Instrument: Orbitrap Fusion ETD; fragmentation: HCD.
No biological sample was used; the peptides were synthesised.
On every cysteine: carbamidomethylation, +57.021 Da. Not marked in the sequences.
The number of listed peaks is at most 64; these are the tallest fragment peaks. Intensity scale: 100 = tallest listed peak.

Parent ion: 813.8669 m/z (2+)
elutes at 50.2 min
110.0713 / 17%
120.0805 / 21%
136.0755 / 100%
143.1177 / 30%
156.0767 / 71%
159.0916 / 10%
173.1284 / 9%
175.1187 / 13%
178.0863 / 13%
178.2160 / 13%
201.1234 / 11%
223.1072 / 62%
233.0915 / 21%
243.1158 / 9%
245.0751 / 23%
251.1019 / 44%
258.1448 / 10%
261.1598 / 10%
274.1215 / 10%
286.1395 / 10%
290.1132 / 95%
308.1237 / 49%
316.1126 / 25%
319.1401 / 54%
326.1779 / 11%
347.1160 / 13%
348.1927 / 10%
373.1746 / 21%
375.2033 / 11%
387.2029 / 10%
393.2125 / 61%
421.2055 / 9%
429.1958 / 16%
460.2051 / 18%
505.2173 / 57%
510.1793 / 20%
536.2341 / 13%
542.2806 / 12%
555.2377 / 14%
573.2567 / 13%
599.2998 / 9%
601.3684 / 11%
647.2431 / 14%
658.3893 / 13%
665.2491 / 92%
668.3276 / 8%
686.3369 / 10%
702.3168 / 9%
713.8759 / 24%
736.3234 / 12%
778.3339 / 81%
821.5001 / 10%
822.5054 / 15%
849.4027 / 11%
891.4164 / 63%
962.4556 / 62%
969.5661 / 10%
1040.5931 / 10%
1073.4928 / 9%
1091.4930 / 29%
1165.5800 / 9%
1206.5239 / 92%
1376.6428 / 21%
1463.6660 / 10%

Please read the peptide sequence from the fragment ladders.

A neutral mass of 1625.719 Da follows from the precursor at m/z 813.8669 with charge 2+.

y ladder (C-terminus first), start = water + proton (19.018):
y1 156.0767: +137.0589 = H
y2 319.1401: +163.0634 = Y
y3 505.2173: +186.0772 = W
y4 665.2491: +160.0318 = C(+57.02)
y5 778.3339: +113.0848 = L/I
y6 891.4164: +113.0825 = L/I
y8 1091.4930: +200.0766 = possibly A + E (order not shown)
y9 1206.5239: +115.0309 = D
y11 1376.6428: +170.1189 = possibly A + V, or G + L/I (order not shown)
y12 1463.6660: +87.0232 = S
Subtract the last y ion from the whole peptide (MH+): 163.06 = Y

Take a proton (1.007) as the start and read the b series from the N-terminus:
b2 251.1019: +250.0946 = possibly S + Y (order not shown)
b3 308.1237: +57.0218 = G
b4 421.2055: +113.0818 = L/I
b5 536.2341: +115.0286 = D
b? 849.4027: +313.1686 = a gap, left open

Together the steps give YSGLD{200.0766}LLCWYH, with each open stretch written as its mass. I and L are not distinguished.

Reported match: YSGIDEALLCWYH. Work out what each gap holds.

200.0766 = EA (calculated 200.080)
Whole peptide: calculated 1625.718 Da, measured 1625.719.

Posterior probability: 99%
Assignments: 110.0713 = immonium H | 136.0755 = immonium Y | 156.0767 = y1 | 159.0916 = immonium W | 223.1072 = a2 | 233.0915 = b2-H2O | 245.0751 = int. DE | 251.1019 = b2 | 258.1448 = int. SGI | 274.1215 = int. LC | 286.1395 = int. GID | 290.1132 = b3-H2O | 308.1237 = b3 | 316.1126 = int. DEA | 319.1401 = y2 | 347.1160 = int. CW | 373.1746 = int. SGID | 387.2029 = int. LLC | 393.2125 = a4 | 421.2055 = b4 | 429.1958 = int. IDEA | 460.2051 = int. LCW | 505.2173 = y3 | 510.1793 = int. CWY | 536.2341 = b5 | 647.2431 = y4-H2O | 665.2491 = y4 | 778.3339 = y5 | 849.4027 = b8 | 891.4164 = y6 | 1073.4928 = y8-H2O | 1091.4930 = y8 | 1206.5239 = y9 | 1376.6428 = y11 | 1463.6660 = y12